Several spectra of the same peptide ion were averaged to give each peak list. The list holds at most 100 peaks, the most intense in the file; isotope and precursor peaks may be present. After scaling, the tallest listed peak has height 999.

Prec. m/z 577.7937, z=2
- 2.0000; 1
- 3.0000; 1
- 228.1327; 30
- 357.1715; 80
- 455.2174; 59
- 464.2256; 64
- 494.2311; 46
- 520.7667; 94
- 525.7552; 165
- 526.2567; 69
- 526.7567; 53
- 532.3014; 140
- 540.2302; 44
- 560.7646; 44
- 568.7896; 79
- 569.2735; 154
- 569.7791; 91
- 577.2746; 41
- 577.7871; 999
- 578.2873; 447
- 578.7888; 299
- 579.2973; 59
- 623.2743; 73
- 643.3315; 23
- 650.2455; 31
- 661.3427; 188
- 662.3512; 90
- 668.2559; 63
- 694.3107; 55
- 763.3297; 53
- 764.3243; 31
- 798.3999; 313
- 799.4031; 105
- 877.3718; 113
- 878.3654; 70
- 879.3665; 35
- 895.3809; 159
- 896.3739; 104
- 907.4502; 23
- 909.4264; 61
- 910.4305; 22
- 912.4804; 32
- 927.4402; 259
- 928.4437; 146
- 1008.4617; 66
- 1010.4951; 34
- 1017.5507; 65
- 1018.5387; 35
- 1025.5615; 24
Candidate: NLEHEASNIK
Reliability: high, 99%
Other contenders: none
Matched intensity: 86%
Peak labels: 577.7871 p²⁺; 578.2873 p²⁺ M+1; 798.3999 y7; 578.7888 p²⁺ M+2; 927.4402 y8; 661.3427 y6; 895.3809 b8; 569.2735 p-NH3²⁺; 928.4437 y8 M+1; 532.3014 y5; 877.3718 b8-H2O; 799.4031 y7 M+1; 896.3739 b8 M+1; 520.7667 y9²⁺; 569.7791 p-NH3²⁺ M+1; 662.3512 y6 M+1; 357.1715 b3; 568.7896 p-H2O²⁺; 623.2743 b5; 878.3654 b8-H2O M+1; 1008.4617 b9; 464.2256 y8²⁺; 909.4264 y8-H2O; 455.2174 y8-H2O²⁺; 579.2973 p²⁺ M+3; 694.3107 b6; 763.3297 b7-H2O; 494.2311 b4; 879.3665 b8-H2O M+2; 764.3243 b7-H2O M+1; 228.1327 b2; 643.3315 y6-H2O; 910.4305 y8-H2O M+1

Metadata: Sample source (organism): Zea mays. Ions fragmented via CID.